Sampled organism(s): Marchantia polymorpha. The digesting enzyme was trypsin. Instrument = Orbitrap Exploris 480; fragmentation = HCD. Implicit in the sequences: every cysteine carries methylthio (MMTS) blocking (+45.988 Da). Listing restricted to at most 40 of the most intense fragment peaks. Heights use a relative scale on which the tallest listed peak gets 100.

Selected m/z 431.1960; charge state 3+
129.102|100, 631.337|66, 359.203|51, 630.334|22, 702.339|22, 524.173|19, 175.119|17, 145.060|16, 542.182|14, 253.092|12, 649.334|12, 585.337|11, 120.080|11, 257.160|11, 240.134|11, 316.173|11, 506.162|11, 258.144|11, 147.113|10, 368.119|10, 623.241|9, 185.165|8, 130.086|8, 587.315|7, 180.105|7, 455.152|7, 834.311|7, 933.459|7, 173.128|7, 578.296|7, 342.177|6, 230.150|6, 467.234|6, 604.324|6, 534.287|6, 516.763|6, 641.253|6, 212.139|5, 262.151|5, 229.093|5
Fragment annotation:
175.119 → y1 +R
262.151 → y2 +S
359.203 → y3 +P
180.105 → y3++
587.315 → y5 +EV
702.339 → y6 +D
145.060 → b2 +GS
834.311 → b8
342.177 → y3-NH3
Call: GSDDSKDEVPSR
Estimated confidence: 0.99
Formula: C50H82N16O24
Error: -2.0 ppm
Share of listed intensity explained: 24%
Backbone bonds with an ion: 7 of 11
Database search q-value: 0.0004
Protein: MRG domain-containing protein (AXG93_2646s1010, A0A176W4R8)
Neutral mass: 1290.566 Da